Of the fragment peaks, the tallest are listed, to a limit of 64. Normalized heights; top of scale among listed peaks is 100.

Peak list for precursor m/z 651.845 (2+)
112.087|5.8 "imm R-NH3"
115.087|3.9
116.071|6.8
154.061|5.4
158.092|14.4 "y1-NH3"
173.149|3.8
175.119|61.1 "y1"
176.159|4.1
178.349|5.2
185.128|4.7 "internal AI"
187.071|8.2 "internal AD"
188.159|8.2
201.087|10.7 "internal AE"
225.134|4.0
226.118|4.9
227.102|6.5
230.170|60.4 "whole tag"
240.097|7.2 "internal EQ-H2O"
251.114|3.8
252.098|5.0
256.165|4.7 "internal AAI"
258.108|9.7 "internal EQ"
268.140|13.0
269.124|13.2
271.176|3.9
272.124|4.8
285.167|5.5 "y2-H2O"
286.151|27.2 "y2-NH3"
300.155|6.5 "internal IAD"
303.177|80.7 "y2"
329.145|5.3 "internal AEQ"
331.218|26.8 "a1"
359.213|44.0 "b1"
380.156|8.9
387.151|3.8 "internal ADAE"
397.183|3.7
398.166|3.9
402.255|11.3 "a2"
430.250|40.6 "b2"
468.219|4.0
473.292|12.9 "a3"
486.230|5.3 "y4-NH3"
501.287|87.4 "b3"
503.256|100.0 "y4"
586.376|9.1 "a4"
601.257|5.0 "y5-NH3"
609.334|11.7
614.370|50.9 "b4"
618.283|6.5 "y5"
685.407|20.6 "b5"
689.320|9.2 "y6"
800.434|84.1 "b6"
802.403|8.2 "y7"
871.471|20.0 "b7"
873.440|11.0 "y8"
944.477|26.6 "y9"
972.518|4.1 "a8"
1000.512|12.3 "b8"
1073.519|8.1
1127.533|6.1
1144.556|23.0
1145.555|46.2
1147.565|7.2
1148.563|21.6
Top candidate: [TMT6plex]-EAAIADAEQR 99%
Modifications: a TMT 6/10/11-plex tag on the N-terminus; Calculated monoisotopic mass: 1301.6778 Da; Bond coverage: 9 of 9; Observed mass: 1301.675 Da

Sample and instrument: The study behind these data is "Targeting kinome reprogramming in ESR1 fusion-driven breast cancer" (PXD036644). The study covers Homo sapiens and Mus musculus. Conditions of this sample: material: patient-derived xenograft tumor; clinical group: ER-positive breast cancer; fraction: 04. The protease used was trypsin. Tandem mass spectra were obtained on LTQ Orbitrap by means of HCD fragmentation.